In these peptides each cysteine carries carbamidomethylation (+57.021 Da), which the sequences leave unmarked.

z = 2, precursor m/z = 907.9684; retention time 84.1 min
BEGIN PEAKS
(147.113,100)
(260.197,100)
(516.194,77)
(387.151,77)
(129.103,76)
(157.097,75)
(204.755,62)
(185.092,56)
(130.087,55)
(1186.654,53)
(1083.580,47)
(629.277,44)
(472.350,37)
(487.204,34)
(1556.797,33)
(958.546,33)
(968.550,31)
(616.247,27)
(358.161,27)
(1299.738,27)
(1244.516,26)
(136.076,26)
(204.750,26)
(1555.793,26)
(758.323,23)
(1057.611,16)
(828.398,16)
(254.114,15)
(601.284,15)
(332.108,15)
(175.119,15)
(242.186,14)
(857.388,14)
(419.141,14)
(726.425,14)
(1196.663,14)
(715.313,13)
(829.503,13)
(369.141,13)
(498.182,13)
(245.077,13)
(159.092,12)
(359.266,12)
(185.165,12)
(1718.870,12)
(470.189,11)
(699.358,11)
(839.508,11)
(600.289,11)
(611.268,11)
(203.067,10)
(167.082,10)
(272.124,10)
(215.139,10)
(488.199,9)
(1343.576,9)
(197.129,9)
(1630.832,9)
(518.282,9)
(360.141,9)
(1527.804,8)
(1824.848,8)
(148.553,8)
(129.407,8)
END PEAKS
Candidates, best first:
  PSSDEIEVEEEVLVLK (0.99)
Modified residues: none
Chemical formula: C79H131N17O31
Theoretical neutral mass: 1813.9197 Da
Precursor error: +1.4 ppm
Explained intensity: 70%
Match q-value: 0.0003
Precursor neutral mass: 1813.922 Da
Specificity: one end was not made by the enzyme
Residues the ladder does not order: P1-S2
Explained peaks:
147.113 → y1 +K
260.197 → y2 +L
359.266 → y3 +V
472.350 → y4 +L
829.503 → y7 +EEV
958.546 → y8 +E
1057.611 → y9 +V
1186.654 → y10 +E
1299.738 → y11 +I
1630.832 → y14 +SDE
185.092 → b2 +PS
272.124 → b3 +S
387.151 → b4 +D
516.194 → b5 +E
629.277 → b6 +I
758.323 → b7 +E
857.388 → b8 +V
1244.516 → b11 +EEE
1343.576 → b12 +V
129.103 → y1-H2O
130.087 → y1-NH3
242.186 → y2-H2O
167.082 → b2-H2O
254.114 → b3-H2O
369.141 → b4-H2O
498.182 → b5-H2O
611.268 → b6-H2O
157.097 → a2
488.199 → a5
601.284 → a6
203.067 → int SD
245.077 → int DE
332.108 → int SDE
358.161 → int DEI
419.141 → int SSDE
487.204 → int DEIE

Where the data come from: The enzyme used for digestion was trypsin. What were the spectra measured on? Q Exactive.